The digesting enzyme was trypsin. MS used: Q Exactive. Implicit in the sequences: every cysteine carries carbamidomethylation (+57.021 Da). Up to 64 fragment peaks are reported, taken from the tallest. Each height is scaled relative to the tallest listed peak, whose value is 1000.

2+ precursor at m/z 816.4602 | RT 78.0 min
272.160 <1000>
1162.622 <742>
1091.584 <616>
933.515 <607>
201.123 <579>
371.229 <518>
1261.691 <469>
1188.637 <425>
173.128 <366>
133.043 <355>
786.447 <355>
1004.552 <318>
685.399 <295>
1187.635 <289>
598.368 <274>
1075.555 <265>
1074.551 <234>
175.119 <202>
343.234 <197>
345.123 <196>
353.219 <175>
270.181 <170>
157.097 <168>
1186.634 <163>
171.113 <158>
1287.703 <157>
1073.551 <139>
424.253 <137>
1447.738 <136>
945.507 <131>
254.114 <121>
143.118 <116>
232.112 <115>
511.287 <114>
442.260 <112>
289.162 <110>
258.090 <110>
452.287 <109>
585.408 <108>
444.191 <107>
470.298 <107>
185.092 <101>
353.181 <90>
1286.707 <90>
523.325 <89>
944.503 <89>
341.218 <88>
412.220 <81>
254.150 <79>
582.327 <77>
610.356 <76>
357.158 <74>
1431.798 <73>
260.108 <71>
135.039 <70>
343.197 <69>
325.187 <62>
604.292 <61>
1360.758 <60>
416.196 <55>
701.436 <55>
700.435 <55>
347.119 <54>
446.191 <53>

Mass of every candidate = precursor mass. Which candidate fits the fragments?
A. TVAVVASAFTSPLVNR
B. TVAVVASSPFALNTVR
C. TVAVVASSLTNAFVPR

Candidate A: TVAVVASAFTSPLVNR. Matching the b and y ions to the spectrum gives 16 for A, 11 for B and 11 for C.

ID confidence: 0.99
Peak assignments: 272.160 b3; 1162.622 y11; 1091.584 y10; 933.515 y8; 201.123 b2; 371.229 b4; 1261.691 y12; 173.128 a2; 786.447 y7; 1004.552 y9; 685.399 y6; 598.368 y5; 1075.555 y10-NH3 M+1; 1074.551 y10-NH3; 175.119 y1; 343.234 a4; 353.219 b4-H2O; 270.181 internal-VAV; 171.113 internal-VA; 424.253 internal-PLVN; 143.118 internal-VA-CO; 289.162 y2; 452.287 b5-H2O; 470.298 b5; 523.325 b6-H2O; 341.218 internal-AVVA; 254.150 b3-H2O; 610.356 b7-H2O; 1431.798 y14; 1360.758 y13
Apparently also in the isolation window: SPCVLEEDDLAILR, charge 2, m/z 815.41; its peaks: 185.092 b2; 345.123 b3; 444.191 b4; 585.408 y5; 700.435 y6; 944.503 y8; 1073.551 y9; 1186.634 y10